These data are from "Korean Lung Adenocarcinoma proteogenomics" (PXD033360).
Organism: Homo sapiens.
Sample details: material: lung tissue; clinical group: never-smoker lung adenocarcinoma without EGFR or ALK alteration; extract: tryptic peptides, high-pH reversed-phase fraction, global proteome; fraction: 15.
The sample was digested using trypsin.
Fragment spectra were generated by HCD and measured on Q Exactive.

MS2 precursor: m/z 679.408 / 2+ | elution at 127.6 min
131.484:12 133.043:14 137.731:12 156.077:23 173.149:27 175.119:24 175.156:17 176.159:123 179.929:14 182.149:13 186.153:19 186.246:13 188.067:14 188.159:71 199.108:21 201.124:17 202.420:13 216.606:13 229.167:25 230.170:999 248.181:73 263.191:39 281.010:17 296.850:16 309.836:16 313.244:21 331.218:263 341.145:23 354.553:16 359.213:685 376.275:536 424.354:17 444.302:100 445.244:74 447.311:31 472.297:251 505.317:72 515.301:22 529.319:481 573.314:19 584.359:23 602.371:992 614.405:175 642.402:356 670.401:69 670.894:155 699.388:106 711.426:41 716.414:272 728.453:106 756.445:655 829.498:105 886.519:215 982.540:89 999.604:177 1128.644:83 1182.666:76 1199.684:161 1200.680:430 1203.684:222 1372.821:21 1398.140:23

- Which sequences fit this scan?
  (tmt)-ELGLNPEK(tmt) 99%

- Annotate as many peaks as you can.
  230.17 -> whole tag; 331.22 -> a(1)+; 341.15 -> int. NPE; 359.21 -> b(1)+; 376.28 -> y(1)+; 444.30 -> a(2)+; 472.30 -> b(2)+; 505.32 -> y(2)+; 529.32 -> b(3)+; 584.36 -> y(3)-H2O+; 602.37 -> y(3)+; 614.41 -> a(4)+; 642.40 -> b(4)+; 670.40 -> parent-H2O++; 670.89 -> parent-NH3++; 699.39 -> y(4)-NH3+; 716.41 -> y(4)+; 728.45 -> a(5)+; 756.45 -> b(5)+; 829.50 -> y(5)+; 886.52 -> y(6)+; 982.54 -> b(7)+; 999.60 -> y(7)+

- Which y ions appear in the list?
  y1, y2, y3, y4, y5, y6 and y7.

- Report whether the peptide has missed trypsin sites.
  Missed sites: 0.

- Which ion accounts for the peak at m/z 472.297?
  Identity of m/z 472.297: b(2)+ - the first 2 residues (EL), charge 1+.